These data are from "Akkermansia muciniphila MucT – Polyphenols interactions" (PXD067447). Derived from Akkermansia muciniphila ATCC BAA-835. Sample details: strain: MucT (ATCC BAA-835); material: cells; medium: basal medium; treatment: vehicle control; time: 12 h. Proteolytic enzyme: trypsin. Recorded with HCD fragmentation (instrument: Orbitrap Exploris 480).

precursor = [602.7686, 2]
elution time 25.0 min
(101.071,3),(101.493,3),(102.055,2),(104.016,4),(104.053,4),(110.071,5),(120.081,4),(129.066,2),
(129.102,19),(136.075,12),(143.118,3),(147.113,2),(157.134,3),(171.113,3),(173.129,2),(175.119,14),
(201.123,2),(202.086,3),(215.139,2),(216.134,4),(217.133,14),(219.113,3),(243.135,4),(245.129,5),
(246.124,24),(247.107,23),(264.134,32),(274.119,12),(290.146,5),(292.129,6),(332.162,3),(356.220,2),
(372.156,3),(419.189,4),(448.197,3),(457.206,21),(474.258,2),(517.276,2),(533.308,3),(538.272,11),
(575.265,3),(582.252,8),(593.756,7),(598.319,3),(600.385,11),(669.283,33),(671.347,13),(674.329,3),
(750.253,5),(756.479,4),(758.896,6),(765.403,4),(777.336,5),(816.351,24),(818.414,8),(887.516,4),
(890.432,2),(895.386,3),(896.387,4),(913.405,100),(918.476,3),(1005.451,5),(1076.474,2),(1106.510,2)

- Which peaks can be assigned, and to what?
  175.119: y_1 +R, 290.146: y_2 +D, 419.189: y_3 +E, 582.252: y_4 +Y, 669.283: y_5 +S, 816.351: y_6 +F, 913.405: y_7 +P, 457.206: y_7 2+, 1076.474: y_8 +Y, 292.129: b_2 +QY, 895.386: y_7-H2O, 896.387: y_7-NH3, 448.197: y_7-H2O 2+, 274.119: b_2-H2O, 372.156: b_3-NH3, 101.071: a_1, 264.134: a_2, 593.756: prec-H2O 2+, 217.133: int. PF-CO, 245.129: int. PF, 332.162: int. PFS, 102.055: immonium E, 120.081: immonium F, 136.075: immonium Y

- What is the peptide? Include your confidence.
  * QYPFSYEDR: firm

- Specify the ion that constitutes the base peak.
  The annotation at m/z 913.405 is y_7, which stands for the last 7 residues (PFSYEDR), charge 1+.

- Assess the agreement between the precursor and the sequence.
  theoretical_mz=602.7671; error=+2.5 ppm.

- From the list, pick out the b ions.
  b2.

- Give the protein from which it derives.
  Acetolactate synthase (Amuc_1650, B2UM25), residues 373 to 381.